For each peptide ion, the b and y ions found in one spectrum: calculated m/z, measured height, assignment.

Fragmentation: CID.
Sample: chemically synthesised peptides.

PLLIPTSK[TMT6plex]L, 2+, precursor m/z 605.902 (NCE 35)
211.144 8 b2
324.228 31 b3
387.750 4 y5++
437.312 36 b4
444.292 3 y6++
489.360 2 y2
534.365 2 b5
540.355 23 b8++
557.376 2 y8++
576.392 4 y3
635.413 1 b6
677.440 2 y4
774.492 100 y5
887.576 7 y6
1000.660 3 y7

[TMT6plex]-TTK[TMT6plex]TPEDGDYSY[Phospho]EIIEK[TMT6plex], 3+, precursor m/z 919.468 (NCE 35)
331.218 2 b1
376.276 14 y1
395.265 4 b3++
430.768 6 y5++
432.266 2 b2
445.789 8 b4++
494.316 2 b5++
505.318 16 y2
558.837 15 b6++
616.350 100 b7++
618.402 23 y3
644.861 3 b8++
702.375 55 b9++
731.486 13 y4
734.844 1 y9++
783.906 11 b10++
789.523 3 b3
827.422 7 b11++
860.529 11 y5
890.571 9 b4
933.916 1 y13++
948.937 3 b12++
984.440 1 y14++
987.624 1 b5
1013.458 20 b13++
1070.000 21 b14++
1103.559 5 y6
1116.667 2 b6
1126.542 11 b15++
1190.591 14 y7
1213.593 5 y16++
1231.693 6 b7
1353.654 23 y8
1403.742 3 b9
1468.681 1 y9
1525.703 29 y10
1640.729 2 y11
1866.825 2 y13

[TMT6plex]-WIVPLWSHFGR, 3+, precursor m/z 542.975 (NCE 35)
175.119 3 y1
232.140 4 y2
258.638 12 y4++
302.154 10 y5++
379.209 24 y3
395.193 22 y6++
416.250 5 b1
451.735 3 y7++
500.262 37 y8++
516.268 35 y4
529.334 47 b2
603.300 65 y5
606.338 2 y10++
624.858 5 b8++
628.402 100 b3
698.392 6 b9++
725.455 2 b4
726.903 3 b10++
789.379 48 y6
838.539 50 b5
902.463 7 y7
999.516 15 y8
1024.618 4 b6
1111.650 4 b7

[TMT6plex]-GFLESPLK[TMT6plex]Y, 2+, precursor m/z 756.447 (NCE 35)
287.192 8 b1
434.260 19 b2
539.339 17 y2
547.344 20 b3
652.423 17 y3
665.910 100 b8++
676.387 59 b4
749.476 25 y4
763.419 14 b5
836.508 51 y5
965.551 20 y6
973.556 12 b7
1078.635 17 y7
1225.703 6 y8

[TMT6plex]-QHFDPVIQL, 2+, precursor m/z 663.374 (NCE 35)
260.160 6 y2
373.245 4 y3
379.195 3 b4++
427.722 4 b5++
477.256 27 b6++
484.764 1 y8++
495.288 2 b2
533.798 31 b7++
569.366 11 y5
597.827 100 b8++
642.356 5 b3
684.393 1 y6
757.383 23 b4
953.504 17 b6
1066.588 33 b7

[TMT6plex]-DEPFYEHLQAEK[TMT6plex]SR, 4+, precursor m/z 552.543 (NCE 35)
310.208 7 y3++
345.197 7 b1
374.729 3 y4++
399.902 39 y8+++
410.248 14 y5++
442.916 2 y9+++
474.240 77 b2
497.270 21 y10+++
530.819 88 y7++
571.292 13 b3
574.267 29 b7++
578.644 31 y12+++
599.349 100 y8++
619.409 1 y3
621.658 2 y13+++
630.809 6 b8++
649.340 5 b12+++
663.870 65 y9++
678.351 9 b13+++
694.838 4 b9++
718.361 49 b4
730.356 3 b10++
745.402 68 y10++
748.451 1 y4
794.878 5 b11++
818.936 5 y11++
819.489 7 y5
867.462 2 y12++
881.424 13 b5
947.547 3 y6
1010.467 20 b6